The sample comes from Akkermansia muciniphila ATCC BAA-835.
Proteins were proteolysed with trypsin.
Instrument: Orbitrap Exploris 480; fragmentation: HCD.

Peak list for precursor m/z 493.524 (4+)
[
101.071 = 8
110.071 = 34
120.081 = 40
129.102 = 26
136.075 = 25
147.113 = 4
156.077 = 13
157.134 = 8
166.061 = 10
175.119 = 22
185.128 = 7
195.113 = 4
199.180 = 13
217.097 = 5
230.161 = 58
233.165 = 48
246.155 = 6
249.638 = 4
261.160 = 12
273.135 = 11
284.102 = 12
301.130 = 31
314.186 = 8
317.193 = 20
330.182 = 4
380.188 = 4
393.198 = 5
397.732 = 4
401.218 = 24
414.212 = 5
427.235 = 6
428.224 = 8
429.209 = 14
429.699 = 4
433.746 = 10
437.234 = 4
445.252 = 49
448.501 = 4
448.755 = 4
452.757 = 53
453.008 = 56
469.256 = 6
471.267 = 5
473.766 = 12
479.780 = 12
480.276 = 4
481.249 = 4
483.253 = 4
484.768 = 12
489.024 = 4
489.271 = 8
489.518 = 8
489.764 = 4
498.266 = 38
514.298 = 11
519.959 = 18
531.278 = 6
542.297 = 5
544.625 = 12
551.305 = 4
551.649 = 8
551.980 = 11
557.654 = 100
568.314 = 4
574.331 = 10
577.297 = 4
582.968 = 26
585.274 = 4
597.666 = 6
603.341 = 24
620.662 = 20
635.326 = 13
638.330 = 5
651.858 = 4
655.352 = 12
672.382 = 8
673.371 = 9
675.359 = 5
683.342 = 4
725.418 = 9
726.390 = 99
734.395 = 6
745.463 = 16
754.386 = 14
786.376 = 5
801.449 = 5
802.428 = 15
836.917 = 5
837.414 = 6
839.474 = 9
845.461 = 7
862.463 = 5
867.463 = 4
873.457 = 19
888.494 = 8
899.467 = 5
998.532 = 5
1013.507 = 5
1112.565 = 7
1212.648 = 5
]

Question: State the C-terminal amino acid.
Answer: Arginine (R).

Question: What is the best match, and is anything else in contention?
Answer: YHIVRGALDCLGVDKRR
Posterior probability: 0.99

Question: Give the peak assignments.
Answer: [(175.119, "y1"), (230.161, "y3 2+"), (473.766, "y8 2+"), (531.278, "y9 2+"), (519.959, "y14 3+"), (557.654, "y15 3+"), (603.341, "y16 3+"), (452.757, "y16 4+"), (301.130, "b2"), (414.212, "b3"), (273.135, "a2"), (489.024, "p-H2O 4+"), (489.271, "p-NH3 4+"), (110.071, "imm. H"), (136.075, "imm. Y"), (453.008, "y16 4+ isotope"), (489.518, "p-NH3 4+ isotope")]